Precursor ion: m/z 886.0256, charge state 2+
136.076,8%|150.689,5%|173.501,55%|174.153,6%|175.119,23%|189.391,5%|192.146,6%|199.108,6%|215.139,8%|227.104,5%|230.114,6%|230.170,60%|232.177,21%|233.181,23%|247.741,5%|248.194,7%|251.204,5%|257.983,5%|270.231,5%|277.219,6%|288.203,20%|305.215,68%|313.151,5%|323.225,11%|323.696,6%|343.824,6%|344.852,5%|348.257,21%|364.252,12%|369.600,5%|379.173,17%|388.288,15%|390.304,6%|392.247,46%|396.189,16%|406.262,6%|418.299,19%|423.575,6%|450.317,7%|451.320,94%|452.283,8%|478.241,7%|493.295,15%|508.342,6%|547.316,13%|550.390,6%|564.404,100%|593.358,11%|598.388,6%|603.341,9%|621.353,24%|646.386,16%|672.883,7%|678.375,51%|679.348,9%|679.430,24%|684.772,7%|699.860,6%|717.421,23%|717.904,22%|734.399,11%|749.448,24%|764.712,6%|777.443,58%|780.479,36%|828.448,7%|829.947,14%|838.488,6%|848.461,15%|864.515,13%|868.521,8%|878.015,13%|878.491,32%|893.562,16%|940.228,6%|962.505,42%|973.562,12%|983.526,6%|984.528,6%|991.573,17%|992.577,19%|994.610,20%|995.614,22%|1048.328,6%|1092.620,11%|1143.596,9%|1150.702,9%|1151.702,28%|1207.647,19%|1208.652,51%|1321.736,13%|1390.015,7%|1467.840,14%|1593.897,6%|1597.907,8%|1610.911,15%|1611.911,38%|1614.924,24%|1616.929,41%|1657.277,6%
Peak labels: 451.32 is y1 +K(+304.21); 564.40 is y2 +L; 679.43 is y3 +D; 780.48 is y4 +T; 893.56 is y5 +L; 994.61 is y6 +T; 1150.70 is y8 +GV; 392.25 is b1 +(+304.21)-S; 493.30 is b2 +T; 621.35 is b3 +Q; 678.38 is b4 +G; 777.44 is b5 +V; 878.49 is b6 +T; 991.57 is b7 +L; 1092.62 is b8 +T; 1207.65 is b9 +D; 603.34 is b3-H2O; 973.56 is b7-H2O; 364.25 is a1; 593.36 is a3; 749.45 is a5; 305.22 is cleaved tag; 992.58 is b7 iso1; 995.61 is y6 iso1
Top candidate: (+304.21)-STQGVTLTDLK(+304.21)
How sure: 0.99
Other possibilities: n/a
Modifications: a TMTpro tag on the N-terminus and a TMTpro tag on K11; Chemical formula: C65[13C]14H137N15[15N]4O25; Mass error: -1.0 ppm; Matched intensity: 43%; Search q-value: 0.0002; Observed mass: 1770.037 Da; Residues the ladder does not order: none

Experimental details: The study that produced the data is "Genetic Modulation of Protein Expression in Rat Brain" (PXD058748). Species: Rattus norvegicus. The sample: material: whole brain. Proteolysis was carried out with trypsin. Acquired on Orbitrap Fusion with HCD.